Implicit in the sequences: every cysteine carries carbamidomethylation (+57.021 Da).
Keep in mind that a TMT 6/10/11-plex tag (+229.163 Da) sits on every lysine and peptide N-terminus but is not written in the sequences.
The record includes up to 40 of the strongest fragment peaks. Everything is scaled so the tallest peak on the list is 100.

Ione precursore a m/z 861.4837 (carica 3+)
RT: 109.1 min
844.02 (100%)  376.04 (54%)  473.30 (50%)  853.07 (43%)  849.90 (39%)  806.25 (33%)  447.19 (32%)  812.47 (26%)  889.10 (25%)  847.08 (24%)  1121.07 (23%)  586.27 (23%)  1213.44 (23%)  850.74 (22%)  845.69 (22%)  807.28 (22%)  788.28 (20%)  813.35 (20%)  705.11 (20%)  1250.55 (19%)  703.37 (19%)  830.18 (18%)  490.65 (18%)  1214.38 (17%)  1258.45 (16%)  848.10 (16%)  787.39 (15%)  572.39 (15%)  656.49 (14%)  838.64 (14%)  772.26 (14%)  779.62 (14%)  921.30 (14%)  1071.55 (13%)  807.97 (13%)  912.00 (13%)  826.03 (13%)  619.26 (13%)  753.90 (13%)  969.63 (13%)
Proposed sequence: LVLEQVVTSIASVADTAEEK with a sodium ion in place of a proton (+21.982 Da) (unlocalised)
Est. probability: 0.40
Neutral mass: 2581.429 Da
Assignments: 376.04 (y1); 806.25 (y5); 812.47 (b5); 889.10 (b15(2+)); 807.28 (y5+i); 788.28 (y5-H2O); 705.11 (y4); 656.49 (b10(2+))

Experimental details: Sample organism: Homo sapiens. The study maps proteins near the angiotensin II type 1 receptor (AT1R) after stimulation with six ligands of different bias (full agonist, partial agonist, G protein-biased and beta-arrestin-biased agonists) at 90 s, 10 min and 60 min, using APEX peroxidase proximity labeling in receptor-overexpressing cells. Biotinylated proteins were enriched and quantified by multiplexed TMT proteomics, with four independent experiments per time point. Conditions of this sample: material: cells (streptavidin-enriched proximity-labeled proteins); genotype: doxycycline-inducible AT1R-APEX overexpression; extract: biotin-streptavidin enrichment; method: TMT multiplexed labeling, Orbitrap. Enzymatic digestion was performed using trypsin. Ion dissociation was performed by CID. Fragment tolerance: 0.5 m/z.